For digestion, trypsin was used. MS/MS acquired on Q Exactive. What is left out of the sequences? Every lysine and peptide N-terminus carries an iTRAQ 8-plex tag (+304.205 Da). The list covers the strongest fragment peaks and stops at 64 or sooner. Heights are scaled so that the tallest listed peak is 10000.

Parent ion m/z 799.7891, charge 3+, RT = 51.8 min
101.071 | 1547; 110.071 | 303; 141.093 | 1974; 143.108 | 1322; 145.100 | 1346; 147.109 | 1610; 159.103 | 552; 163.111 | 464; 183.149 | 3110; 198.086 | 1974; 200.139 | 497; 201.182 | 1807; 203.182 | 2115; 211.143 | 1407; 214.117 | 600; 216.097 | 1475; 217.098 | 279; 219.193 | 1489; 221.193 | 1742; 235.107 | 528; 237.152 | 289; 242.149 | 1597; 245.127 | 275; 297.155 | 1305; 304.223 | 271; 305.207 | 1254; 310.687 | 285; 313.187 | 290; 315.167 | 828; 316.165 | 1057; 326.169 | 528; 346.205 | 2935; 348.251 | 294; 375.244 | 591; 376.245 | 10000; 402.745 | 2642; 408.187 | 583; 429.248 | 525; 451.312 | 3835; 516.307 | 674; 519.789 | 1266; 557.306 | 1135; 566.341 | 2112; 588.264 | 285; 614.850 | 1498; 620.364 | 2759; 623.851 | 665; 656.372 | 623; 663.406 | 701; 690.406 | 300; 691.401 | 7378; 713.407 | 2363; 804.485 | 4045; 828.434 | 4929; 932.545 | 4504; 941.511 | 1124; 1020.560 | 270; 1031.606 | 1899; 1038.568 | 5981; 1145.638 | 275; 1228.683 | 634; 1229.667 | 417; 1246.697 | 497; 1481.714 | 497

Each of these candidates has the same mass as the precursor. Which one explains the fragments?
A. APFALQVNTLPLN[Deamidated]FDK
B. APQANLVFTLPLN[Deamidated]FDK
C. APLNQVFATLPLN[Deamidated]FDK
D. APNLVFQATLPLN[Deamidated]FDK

Best fit: A
Matches (b and y ions) = 14 for A, 9 for B, 9 for C and 9 for D.

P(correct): 99%
Peak annotations:
immonium Q 101.07
int. LP-CO 183.15
int. NT-H2O 198.09
int. LP 211.14
int. VN 214.12
int. NT 216.10
int. LQ 242.15
int. PF 245.13
tag ion 305.21
int. ALQ 313.19
int. PFA 316.17
int. PLN[Deamidated] 326.17
a1 348.25
b1 376.25
int. PFAL 429.25
y1 451.31
y6++ 519.79
int. PFALQ 557.31
y2 566.34
int. PLN[Deamidated]FD 588.26
b3 620.36
int. PFALQV 656.37
a4 663.41
b4 691.40
y3 713.41
b5 804.49
y4 828.43
b6 932.55
y5 941.51
y6-H2O 1020.56
b7 1031.61
y6 1038.57
b8 1145.64
b9-H2O 1228.68
b9-NH3 1229.67
b9 1246.70